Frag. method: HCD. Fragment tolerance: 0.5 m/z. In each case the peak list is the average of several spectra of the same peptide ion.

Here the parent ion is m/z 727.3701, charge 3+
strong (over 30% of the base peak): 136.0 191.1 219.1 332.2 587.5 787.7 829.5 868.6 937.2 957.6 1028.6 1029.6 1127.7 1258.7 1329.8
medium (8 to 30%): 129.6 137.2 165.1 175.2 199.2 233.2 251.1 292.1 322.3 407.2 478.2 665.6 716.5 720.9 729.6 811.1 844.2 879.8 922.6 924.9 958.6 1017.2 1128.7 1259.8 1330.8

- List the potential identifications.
  AFLLDYQAMVAQLEHQFR
Assignment confidence: very high, 99%

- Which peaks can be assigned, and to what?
  175.2 [y1+], 322.3 [y2+], 587.5 [y4+], 716.5 [y5+], 829.5 [y6+], 957.6 [y7+], 1028.6 [y8+], 1127.7 [y9+], 1258.7 [y10+], 1329.8 [y11+], 665.6 [y11++], 729.6 [y12++], 811.1 [y13++], 868.6 [y14++], 924.9 [y15++], 219.1 [b2+], 332.2 [b3+], 922.6 [b8+], 191.1 [a2+], 136.0 [imm Y], 958.6 [y7+ iso1], 1029.6 [y8+ iso1], 1128.7 [y9+ iso1], 1259.8 [y10+ iso1], 1330.8 [y11+ iso1]

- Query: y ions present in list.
  y1, y2, y4, y5, y6, y7, y8, y9, y10, y11, y12, y13, y14 and y15.

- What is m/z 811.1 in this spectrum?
  The signal at m/z 811.1 corresponds to y13++, namely the last 13 residues (YQAMVAQLEHQFR), charge 2+.

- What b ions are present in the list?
  b2, b3 and b8.